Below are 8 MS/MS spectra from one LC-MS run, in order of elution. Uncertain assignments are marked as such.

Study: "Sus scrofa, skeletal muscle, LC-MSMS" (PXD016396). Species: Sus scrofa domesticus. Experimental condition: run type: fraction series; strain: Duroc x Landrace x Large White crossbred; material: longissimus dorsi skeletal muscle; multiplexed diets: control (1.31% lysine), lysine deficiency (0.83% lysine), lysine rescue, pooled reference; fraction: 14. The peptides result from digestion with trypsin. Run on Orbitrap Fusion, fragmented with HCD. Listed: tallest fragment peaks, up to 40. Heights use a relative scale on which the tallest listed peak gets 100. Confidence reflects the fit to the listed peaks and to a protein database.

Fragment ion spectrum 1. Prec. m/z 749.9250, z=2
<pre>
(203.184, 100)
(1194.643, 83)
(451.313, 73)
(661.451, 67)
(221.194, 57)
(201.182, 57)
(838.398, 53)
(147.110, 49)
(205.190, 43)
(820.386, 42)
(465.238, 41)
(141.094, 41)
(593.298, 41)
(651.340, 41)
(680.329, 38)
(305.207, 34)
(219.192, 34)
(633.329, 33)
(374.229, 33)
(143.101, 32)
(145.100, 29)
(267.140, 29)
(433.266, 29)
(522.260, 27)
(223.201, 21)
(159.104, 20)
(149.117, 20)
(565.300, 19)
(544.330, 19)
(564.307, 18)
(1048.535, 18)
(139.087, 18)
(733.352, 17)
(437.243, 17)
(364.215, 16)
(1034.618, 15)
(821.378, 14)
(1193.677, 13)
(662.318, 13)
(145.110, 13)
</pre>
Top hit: [+304.2054]-C[+57.0215]GASASPLK[+304.2054]
Probability correct: 99%
PTMs: an iTRAQ 8-plex tag on the N-terminus, carbamidomethylation on C1 and an iTRAQ 8-plex tag on K9 | Cleavages seen: 6 of 8 | Cleavage: one end was not made by the enzyme
Explained peaks:
* 437.243 = a1
* 451.313 = y1
* 465.238 = b1
* 522.260 = b2
* 565.300 = a3
* 593.298 = b3
* 661.451 = y3
* 662.318 = b4-H2O
* 680.329 = b4
* 733.352 = b5-H2O
* 820.386 = b6-H2O
* 838.398 = b6
* 1034.618 = y8
* 1048.535 = b8

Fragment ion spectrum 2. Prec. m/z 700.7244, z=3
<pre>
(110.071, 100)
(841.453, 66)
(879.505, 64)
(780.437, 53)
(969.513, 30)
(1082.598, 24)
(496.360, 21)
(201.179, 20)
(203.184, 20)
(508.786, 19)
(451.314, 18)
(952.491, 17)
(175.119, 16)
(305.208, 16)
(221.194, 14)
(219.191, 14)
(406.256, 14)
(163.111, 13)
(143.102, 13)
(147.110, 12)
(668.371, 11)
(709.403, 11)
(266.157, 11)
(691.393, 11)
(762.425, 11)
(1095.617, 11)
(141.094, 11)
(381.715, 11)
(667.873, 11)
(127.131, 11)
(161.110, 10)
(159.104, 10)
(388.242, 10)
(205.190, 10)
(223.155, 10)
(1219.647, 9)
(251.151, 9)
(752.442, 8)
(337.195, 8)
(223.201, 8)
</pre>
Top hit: [+304.2054]-TTTTAVHIQPAQEQIR selected as M+2
Probability correct: 99%
PTMs: an iTRAQ 8-plex tag on the N-terminus | Cleavages seen: 8 of 15
Explained peaks:
* 110.071 = imm. H
* 175.119 = y1
* 223.155 = internal HI-CO
* 251.151 = internal HI
* 406.256 = b1
* 508.786 = b7++
* 691.393 = b4-H2O
* 709.403 = b4
* 752.442 = a5
* 762.425 = b5-H2O
* 780.437 = b5
* 841.453 = y7
* 879.505 = b6
* 952.491 = y8-NH3
* 969.513 = y8
* 1082.598 = y9
* 1219.647 = y10

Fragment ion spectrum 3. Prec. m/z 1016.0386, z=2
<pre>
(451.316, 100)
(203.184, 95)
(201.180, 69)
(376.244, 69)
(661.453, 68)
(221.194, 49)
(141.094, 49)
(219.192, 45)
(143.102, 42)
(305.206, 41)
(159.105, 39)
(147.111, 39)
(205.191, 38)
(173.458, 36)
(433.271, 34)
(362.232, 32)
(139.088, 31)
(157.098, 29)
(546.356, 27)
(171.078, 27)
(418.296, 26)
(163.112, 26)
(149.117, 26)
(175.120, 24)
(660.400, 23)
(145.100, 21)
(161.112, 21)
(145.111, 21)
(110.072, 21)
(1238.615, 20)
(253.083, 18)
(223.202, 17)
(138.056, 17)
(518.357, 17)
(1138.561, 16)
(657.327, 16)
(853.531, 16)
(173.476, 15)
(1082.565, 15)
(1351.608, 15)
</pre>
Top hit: [+304.2054]-AGLNC[+57.0215]STETMPIK[+304.2054] selected as M+1
Probability correct: 99%
PTMs: an iTRAQ 8-plex tag on the N-terminus, carbamidomethylation on C5 and an iTRAQ 8-plex tag on K13 | Cleavages seen: 7 of 12 | Source protein: Eukaryotic translation initiation factor 2 subunit 1 (EIF2S1, P20460) | Residues: 214-226 | Taxon: Sus scrofa
Explained peaks:
* 376.244 = b1
* 433.271 = b2
* 451.316 = y1
* 518.357 = a3
* 546.356 = b3
* 660.400 = b4
* 661.453 = y3
* 1238.615 = b9
* 1351.608 = b10-H2O

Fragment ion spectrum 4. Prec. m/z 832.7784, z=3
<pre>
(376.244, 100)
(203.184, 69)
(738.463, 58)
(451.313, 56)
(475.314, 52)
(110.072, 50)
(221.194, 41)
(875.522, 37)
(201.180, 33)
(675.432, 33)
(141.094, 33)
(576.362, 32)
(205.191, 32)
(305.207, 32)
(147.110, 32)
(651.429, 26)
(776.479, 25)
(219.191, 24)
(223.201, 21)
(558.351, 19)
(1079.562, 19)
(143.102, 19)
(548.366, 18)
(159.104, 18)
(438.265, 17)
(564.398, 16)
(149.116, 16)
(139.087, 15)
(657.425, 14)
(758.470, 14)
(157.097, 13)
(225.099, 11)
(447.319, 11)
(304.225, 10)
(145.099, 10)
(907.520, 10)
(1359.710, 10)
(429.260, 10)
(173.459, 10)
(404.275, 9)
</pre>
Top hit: [+304.2054]-AVTVTMGDEQGNIHSSLK[+304.2054] selected as M+1
Probability correct: 65%
Alternative assignments: [+304.2054]-AVTVTMGDEQGN[+0.9840]IHSSLK[+304.2054] (prob. 25%); [+304.2054]-AVTVTMGDEQ[+0.9840]GNIHSSLK[+304.2054] (prob. 10%)
Either deamidation, or the instrument picked a heavier isotope.
Explained peaks, taking the likeliest candidate:
* 110.072 = imm. H
* 225.099 = internal HS
* 376.244 = b1
* 429.260 = y5-H2O++
* 438.265 = y5++
* 447.319 = a2
* 451.313 = y1
* 475.314 = b2
* 548.366 = a3
* 558.351 = b3-H2O
* 564.398 = y2
* 576.362 = b3
* 651.429 = y3
* 657.425 = b4-H2O
* 675.432 = b4
* 738.463 = y4
* 758.470 = b5-H2O
* 776.479 = b5
* 875.522 = y5
* 907.520 = b6
* 1079.562 = b8

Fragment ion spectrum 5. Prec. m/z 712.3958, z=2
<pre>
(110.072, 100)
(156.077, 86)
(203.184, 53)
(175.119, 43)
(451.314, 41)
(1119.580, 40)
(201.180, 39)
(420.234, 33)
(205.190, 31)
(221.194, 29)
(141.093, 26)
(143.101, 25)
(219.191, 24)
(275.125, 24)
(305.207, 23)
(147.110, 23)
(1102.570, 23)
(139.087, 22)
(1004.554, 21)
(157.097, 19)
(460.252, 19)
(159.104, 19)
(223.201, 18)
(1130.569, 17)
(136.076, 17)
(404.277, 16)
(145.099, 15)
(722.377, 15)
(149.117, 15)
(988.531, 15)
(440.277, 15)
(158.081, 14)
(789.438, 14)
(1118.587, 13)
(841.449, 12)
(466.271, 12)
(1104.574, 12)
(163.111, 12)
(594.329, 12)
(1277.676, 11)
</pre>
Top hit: [+304.2054]-DQLQLEFAR
Probability correct: 30%
Alternative assignments: other (prob. 70%)
Explained peaks:
* 175.119 = y1
* 420.234 = b1
* 789.438 = b4
* 1004.554 = y8

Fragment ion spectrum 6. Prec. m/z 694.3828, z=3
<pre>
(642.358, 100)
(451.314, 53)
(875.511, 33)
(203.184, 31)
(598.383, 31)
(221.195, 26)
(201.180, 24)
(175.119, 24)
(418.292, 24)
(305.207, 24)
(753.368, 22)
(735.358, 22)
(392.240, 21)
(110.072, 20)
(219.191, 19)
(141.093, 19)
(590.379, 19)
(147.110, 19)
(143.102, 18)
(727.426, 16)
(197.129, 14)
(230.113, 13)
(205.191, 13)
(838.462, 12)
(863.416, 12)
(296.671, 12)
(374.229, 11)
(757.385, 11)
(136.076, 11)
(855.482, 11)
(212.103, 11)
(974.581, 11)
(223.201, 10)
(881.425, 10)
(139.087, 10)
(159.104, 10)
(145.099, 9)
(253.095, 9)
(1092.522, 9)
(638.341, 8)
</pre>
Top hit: [+304.2054]-ITAIGDVVNHDPVVGDR
Probability correct: 85%
Alternative assignments: other (prob. 15%)
PTMs: an iTRAQ 8-plex tag on the N-terminus | Cleavages seen: 7 of 16 | Cleavage: one end was not made by the enzyme
Explained peaks:
* 110.072 = imm. H
* 175.119 = y1
* 418.292 = b1
* 590.379 = b3
* 642.358 = y6
* 757.385 = y7
* 875.511 = b6
* 974.581 = b7

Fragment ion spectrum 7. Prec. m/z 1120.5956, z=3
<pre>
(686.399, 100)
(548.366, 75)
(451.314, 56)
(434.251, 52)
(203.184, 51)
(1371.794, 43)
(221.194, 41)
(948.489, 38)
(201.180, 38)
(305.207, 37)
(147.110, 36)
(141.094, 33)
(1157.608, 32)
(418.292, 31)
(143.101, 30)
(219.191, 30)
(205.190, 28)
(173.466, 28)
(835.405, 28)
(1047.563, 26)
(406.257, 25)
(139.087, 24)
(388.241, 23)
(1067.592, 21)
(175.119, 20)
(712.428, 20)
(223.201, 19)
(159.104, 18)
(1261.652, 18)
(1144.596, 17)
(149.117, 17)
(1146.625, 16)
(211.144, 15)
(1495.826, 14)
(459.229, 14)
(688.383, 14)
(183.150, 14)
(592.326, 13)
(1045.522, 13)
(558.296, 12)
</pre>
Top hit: [+304.2054]-TADQDLVVDVGQPLTM[+15.9949]VVPYDAYPK[+304.2054] selected as M+1
Probability correct: 65%
Alternative assignments: [+304.2054]-TADQDLVVDVGQP[+15.9949]LTMVVPYDAYPK[+304.2054] selected as M+1 (prob. 20%)
The doubt is over which residue is modified.
Explained peaks, taking the likeliest candidate:
* 406.257 = b1
* 451.314 = y1
* 548.366 = y2
* 558.296 = internal PLTM[+15.9949]V
* 592.326 = b3
* 835.405 = b5
* 948.489 = b6
* 1047.563 = b7
* 1146.625 = b8
* 1157.608 = y7
* 1261.652 = b9

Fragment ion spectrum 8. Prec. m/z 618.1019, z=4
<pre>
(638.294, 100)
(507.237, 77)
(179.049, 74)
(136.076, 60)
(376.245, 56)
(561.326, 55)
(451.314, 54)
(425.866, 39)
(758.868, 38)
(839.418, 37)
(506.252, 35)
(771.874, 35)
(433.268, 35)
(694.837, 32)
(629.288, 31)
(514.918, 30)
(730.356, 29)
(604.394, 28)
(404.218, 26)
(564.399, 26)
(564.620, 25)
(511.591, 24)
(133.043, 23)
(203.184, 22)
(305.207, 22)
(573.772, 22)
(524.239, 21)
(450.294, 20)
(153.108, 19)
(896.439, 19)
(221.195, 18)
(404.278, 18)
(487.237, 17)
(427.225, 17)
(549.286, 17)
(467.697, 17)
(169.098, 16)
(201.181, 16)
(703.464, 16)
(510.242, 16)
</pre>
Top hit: [+304.2054]-VTVVQEVDTVEIC[+57.0215]GALK[+304.2054] selected as M+1
Probability correct: 70%
Alternative assignments: other (prob. 30%)
Explained peaks:
* 133.043 = imm. C(cam)
* 404.278 = b1
* 451.314 = y1
* 564.399 = y2
* 604.394 = b3
* 703.464 = b4